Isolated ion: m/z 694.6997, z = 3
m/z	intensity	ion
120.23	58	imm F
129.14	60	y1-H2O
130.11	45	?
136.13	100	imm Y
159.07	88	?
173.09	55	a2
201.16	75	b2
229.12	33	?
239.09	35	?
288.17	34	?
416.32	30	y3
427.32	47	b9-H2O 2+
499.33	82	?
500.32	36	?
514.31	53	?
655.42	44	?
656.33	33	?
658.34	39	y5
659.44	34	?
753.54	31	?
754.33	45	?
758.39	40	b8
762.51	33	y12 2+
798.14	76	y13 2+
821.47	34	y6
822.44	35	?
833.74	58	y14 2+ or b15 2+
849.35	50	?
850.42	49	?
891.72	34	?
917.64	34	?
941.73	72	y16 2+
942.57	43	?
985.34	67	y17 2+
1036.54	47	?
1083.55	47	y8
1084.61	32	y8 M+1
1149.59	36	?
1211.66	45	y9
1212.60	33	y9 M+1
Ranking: {"LSTDAAQALQDFYLELRK": "near certain, 99%"}
PTMs: none; Elemental formula: C93H148N24O30; Theoretical neutral mass: 2081.0793 Da; Matched intensity: 52%; Bond coverage: 10 of 17; Organism: Mus musculus; Measured neutral mass: 2081.077 Da; Order not shown by the fragments: T3-A5, Q7-A8, D11-F12, L14-E15, L16-K18

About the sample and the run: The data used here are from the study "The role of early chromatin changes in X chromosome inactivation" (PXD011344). Sample species: Mus musculus. The sample: strain: TX1072 female embryonic stem cell line or derived clone; material: embryonic stem cell nuclear extract; extract: anti-FLAG immunoprecipitation, on-bead digest. The digestion used trypsin. Instrument and fragmentation method: Orbitrap Fusion, HCD. Expect fragment mass errors of up to 0.5 m/z.